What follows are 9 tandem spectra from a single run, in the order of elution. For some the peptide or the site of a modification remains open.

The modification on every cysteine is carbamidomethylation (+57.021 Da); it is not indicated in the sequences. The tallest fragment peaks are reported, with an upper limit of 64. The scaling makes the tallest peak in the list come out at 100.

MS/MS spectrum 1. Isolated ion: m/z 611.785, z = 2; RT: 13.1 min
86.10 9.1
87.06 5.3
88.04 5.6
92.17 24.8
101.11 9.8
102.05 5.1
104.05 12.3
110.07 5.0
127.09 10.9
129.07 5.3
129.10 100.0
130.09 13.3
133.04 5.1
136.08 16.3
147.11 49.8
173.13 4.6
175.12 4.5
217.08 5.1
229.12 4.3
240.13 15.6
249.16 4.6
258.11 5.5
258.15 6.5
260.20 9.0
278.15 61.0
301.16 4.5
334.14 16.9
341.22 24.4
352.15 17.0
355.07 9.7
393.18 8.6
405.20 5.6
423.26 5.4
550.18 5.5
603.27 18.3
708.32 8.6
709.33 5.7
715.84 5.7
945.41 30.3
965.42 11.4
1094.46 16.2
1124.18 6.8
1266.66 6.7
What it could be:
1. KEQESEVDMK | firm
Molecular formula: C49H83N13O21S; Protein: NADH dehydrogenase [ubiquinone] iron-sulfur protein 8, mitochondrial (Ndufs8, Q8K3J1); Order not shown by the fragments: Q3-E4, S5-V7
Identified fragments:
129.10 → y1-H2O
278.15 → y2
147.11 → y1
945.41 → b8
603.27 → precursor-NH3++
1094.46 → y9
240.13 → b2-H2O
130.09 → y1-NH3
104.05 → imm M
965.42 → y8
101.11 → a1
393.18 → y3
708.32 → y6
258.15 → b2
88.04 → imm D
258.11 → int EQ
217.08 → int ES
102.05 → imm E
229.12 → int EV

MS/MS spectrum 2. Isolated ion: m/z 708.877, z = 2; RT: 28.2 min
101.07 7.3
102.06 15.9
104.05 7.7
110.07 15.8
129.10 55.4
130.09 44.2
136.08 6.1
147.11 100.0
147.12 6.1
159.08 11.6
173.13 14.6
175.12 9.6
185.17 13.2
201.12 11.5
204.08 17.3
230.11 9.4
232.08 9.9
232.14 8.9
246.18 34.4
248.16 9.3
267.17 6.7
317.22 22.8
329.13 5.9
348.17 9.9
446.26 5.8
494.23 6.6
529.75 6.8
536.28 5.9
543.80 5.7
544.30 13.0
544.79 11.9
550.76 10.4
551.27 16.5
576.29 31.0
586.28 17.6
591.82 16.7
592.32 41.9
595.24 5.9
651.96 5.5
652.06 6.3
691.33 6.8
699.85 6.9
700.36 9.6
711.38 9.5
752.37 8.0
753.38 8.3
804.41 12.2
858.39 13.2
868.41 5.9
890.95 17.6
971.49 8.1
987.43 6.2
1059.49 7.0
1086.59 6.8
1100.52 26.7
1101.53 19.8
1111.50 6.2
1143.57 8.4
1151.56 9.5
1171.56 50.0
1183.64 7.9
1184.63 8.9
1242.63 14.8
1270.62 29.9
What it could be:
1. RTM(+15.99)SSRVHEAVK | tentative
Identified fragments:
147.11 → y1
129.10 → y1-H2O
1171.56 → b10
130.09 → y1-NH3
246.18 → y2
1270.62 → b11
1100.52 → b9
317.22 → y3
586.28 → b10++
102.06 → imm E
110.07 → imm H
1242.63 → y11-H2O
550.76 → b9++
700.36 → precursor-NH3++
1143.57 → a10
971.49 → b8
104.05 → imm M
699.85 → precursor-H2O++
446.26 → y4

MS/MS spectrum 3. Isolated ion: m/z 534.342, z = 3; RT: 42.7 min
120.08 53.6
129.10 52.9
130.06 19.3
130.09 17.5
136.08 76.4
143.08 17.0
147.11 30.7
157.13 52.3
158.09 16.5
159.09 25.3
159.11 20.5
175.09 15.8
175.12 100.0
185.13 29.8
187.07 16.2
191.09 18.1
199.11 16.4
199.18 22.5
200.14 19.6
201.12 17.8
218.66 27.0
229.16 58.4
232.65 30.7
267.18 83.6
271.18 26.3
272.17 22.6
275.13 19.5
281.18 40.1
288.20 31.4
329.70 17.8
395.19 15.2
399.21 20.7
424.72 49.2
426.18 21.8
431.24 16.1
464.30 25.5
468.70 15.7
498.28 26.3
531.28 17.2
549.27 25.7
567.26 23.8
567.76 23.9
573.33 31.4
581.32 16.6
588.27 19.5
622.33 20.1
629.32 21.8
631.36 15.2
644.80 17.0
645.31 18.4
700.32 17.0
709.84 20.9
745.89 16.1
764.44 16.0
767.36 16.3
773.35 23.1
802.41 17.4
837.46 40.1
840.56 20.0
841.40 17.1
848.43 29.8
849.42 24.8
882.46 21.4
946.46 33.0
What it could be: unassigned

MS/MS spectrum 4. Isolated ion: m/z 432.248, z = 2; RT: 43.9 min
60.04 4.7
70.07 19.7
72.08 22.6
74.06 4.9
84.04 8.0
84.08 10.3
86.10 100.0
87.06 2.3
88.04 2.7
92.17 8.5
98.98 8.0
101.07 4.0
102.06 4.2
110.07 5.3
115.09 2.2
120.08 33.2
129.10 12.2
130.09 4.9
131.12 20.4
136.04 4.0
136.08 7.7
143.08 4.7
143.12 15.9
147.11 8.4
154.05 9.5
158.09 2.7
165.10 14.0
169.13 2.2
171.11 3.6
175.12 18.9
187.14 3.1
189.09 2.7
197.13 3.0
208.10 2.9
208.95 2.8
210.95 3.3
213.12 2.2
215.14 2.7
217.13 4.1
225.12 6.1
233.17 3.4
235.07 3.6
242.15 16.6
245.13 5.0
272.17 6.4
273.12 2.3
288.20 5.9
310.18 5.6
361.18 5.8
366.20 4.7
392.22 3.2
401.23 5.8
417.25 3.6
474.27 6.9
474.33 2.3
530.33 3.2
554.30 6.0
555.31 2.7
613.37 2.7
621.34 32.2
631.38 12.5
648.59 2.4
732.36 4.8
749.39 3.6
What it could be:
1. LQFIADR as its M+1 isotope | good
Molecular formula: C39H63N11O11; Order not shown by the fragments: A5-D6
Identified fragments:
86.10 → imm L/I
120.08 → imm F
621.34 → y5
175.12 → y1
242.15 → b2
84.04 → imm Q-NH3
474.27 → y4
225.12 → b2-NH3
361.18 → y3
732.36 → y6-NH3
366.20 → y6-H2O++
101.07 → imm Q
749.39 → y6
158.09 → y1-NH3
88.04 → imm D
273.12 → y2-NH3

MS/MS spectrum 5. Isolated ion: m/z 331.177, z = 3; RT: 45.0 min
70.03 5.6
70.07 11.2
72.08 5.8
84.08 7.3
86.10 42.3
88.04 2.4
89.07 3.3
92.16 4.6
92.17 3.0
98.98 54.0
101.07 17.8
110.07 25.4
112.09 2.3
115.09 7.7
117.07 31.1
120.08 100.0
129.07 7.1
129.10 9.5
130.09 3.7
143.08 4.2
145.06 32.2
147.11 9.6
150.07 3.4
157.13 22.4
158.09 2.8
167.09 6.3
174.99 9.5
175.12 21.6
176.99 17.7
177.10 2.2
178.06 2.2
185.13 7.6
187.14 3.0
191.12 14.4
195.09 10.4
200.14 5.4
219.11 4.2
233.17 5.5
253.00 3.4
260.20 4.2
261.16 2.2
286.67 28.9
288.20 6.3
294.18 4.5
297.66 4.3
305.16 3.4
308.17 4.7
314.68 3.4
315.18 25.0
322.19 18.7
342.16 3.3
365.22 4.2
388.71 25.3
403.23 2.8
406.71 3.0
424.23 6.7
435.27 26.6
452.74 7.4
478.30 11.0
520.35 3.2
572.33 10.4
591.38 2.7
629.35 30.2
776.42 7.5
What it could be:
1. SGAFGHLFR | good
Molecular formula: C46H66N14O11; Order not shown by the fragments: none
Identified fragments:
120.08 → imm F
86.10 → imm L/I
145.06 → b2
117.07 → a2
629.35 → y5
286.67 → y4++
435.27 → y3
110.07 → imm H
388.71 → y6++
315.18 → y5++
175.12 → y1
322.19 → y2
101.07 → int GA-CO
191.12 → int AF-CO
572.33 → y4
195.09 → int GH
776.42 → y6
452.74 → y8++
129.07 → int GA
424.23 → y7++
167.09 → int GH-CO
233.17 → int LF-CO
308.17 → int GHL
219.11 → int AF
305.16 → y2-NH3
342.16 → int FGH
158.09 → y1-NH3
112.09 → imm R-NH3
261.16 → int LF

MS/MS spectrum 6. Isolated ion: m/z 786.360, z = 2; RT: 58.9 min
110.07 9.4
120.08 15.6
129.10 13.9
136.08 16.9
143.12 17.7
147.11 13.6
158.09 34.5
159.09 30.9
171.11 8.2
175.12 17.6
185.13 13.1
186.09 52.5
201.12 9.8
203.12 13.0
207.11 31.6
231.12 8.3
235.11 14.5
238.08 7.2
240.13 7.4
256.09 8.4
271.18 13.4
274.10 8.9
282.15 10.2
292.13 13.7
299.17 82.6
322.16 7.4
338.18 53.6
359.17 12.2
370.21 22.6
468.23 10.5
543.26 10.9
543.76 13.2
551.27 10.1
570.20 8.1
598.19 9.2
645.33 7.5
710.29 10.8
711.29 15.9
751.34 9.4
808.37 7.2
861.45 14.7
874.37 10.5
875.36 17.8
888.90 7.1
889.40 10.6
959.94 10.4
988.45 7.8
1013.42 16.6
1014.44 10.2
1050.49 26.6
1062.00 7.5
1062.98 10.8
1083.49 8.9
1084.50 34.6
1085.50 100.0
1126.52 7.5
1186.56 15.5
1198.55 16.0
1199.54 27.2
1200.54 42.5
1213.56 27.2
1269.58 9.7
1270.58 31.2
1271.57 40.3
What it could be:
1. MVQSIDFQTEMSR | firm
Molecular formula: C65H106N18O23S2; Protein: Nesprin-1 (Syne1, Q6ZWR6); Order not shown by the fragments: M1-V2, D6-F7, Q8-T9, E10-S12
Identified fragments:
158.09 → y1-NH3
1213.56 → y10
1050.49 → b9
175.12 → y1
1013.42 → y8
120.08 → imm F
203.12 → a2
359.17 → b3
751.34 → y6
231.12 → b2
1126.52 → y9

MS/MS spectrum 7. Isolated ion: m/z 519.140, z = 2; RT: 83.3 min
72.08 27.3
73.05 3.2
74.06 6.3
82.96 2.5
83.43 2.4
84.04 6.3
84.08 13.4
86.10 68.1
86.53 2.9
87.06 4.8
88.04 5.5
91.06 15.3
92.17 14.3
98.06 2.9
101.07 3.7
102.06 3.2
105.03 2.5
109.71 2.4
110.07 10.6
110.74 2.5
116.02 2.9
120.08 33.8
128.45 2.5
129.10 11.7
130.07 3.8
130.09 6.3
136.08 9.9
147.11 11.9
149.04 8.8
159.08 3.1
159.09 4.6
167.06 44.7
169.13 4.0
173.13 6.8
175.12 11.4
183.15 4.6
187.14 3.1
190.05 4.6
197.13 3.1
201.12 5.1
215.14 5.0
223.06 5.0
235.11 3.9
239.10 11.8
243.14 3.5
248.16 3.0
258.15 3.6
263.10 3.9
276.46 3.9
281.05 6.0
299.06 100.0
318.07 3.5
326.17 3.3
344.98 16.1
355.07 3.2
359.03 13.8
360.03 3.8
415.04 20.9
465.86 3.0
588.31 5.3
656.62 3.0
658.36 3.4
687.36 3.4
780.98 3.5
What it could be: no peptide assigned

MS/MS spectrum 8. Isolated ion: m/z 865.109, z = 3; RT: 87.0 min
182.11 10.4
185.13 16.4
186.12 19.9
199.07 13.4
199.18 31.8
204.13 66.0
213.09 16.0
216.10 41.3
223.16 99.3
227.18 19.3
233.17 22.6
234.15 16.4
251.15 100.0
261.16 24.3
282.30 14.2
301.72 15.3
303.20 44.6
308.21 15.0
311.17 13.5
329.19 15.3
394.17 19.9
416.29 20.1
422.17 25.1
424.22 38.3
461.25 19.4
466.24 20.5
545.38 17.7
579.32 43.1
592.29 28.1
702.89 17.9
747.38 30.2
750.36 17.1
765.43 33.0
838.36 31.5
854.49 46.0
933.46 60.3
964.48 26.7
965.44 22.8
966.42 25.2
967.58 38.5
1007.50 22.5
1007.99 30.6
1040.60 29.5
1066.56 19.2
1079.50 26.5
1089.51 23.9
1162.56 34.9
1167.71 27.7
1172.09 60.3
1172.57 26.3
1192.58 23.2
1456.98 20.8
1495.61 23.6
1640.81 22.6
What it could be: no reliable match

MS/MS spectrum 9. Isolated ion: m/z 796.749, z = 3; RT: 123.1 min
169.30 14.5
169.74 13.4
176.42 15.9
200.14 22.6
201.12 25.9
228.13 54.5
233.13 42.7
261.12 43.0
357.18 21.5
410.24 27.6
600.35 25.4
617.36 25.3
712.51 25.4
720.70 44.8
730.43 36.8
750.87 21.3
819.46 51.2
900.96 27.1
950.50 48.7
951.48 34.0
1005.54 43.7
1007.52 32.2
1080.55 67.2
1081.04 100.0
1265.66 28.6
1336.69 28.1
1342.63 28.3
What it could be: unidentified

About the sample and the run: Sample species: Mus musculus. The sample: material: brain tryptic digest; dose: 100 ng peptide injected. Protease used: trypsin. Instrument: Q Exactive (fragmentation by HCD).